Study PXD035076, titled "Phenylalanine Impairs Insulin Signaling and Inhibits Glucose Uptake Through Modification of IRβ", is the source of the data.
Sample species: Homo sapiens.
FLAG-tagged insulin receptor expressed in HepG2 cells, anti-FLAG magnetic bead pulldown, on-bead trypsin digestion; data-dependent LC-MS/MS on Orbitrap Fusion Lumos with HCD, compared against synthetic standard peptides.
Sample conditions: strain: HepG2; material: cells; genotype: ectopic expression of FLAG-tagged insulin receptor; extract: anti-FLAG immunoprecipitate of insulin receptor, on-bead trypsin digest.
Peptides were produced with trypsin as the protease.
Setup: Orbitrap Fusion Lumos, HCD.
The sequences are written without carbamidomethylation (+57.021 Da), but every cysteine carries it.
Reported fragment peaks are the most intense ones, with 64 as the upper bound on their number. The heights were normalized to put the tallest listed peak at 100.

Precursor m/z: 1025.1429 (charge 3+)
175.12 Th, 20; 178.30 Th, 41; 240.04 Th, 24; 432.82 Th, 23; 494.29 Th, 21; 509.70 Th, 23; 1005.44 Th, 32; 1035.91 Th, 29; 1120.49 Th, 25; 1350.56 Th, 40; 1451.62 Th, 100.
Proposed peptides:
1) DTSKNQFFLQLNSVTTEDTATYYCAR (prob. 60%)
Measured neutral mass: 3072.407 Da
Interpreted peaks:
| m/z | ion |
|---|---|
| 175.12 | y1 |
| 1005.44 | y8 |
| 1120.49 | y9 |
| 1350.56 | y11 |
| 1451.62 | y12 |